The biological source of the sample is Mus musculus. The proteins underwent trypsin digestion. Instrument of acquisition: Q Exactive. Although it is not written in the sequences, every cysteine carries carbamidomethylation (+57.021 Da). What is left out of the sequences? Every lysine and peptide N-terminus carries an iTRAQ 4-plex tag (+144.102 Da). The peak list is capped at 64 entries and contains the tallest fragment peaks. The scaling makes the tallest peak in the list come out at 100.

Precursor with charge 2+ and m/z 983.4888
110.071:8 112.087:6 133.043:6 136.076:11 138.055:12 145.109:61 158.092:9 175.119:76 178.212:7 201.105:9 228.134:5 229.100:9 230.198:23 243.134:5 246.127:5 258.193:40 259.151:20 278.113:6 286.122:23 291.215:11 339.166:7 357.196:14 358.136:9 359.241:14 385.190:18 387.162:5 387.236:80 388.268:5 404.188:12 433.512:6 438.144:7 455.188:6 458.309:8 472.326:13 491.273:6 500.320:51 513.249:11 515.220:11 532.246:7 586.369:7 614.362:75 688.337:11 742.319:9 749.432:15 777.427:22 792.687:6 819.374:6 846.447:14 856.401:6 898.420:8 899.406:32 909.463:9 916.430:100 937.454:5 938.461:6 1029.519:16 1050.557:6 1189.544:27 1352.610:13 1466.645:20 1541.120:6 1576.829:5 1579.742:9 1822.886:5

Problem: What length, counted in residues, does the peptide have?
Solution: Peptide length = 16 residues.

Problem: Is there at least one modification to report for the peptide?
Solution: None.

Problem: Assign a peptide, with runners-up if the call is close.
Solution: LELNYCIPMGVQGGDR
Chance of being right: 0.99
Runners-up: -

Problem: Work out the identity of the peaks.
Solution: immonium R-NH3 112.087, immonium C(cam) 133.043, immonium Y 136.076, cleaved tag 145.109, y1-NH3 158.092, y1 175.119, int. PM-CO 201.105, int. LN 228.134, int. PM 229.100, a1 230.198, int. EL 243.134, b1 258.193, int. NY 278.113, int. PMG 286.122, int. QGGD 358.136, a2 359.241, int. PMGV 385.190, y4-NH3 387.162, b2 387.236, y4 404.188, int. NYC 438.144, a3 472.326, b3 500.320, int. PMGVQ 513.249, y5-NH3 515.220, y5 532.246, a4 586.369, b4 614.362, y7 688.337, a5 749.432, b5 777.427, y8 819.374, y9-H2O 898.420, y9-NH3 899.406, a6 909.463, y9 916.430, b6 937.454, b6 M+1 938.461, y10 1029.519, y11 1189.544, y12 1352.610, y13 1466.645, y14 1579.742

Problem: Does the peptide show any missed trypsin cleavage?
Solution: None were missed.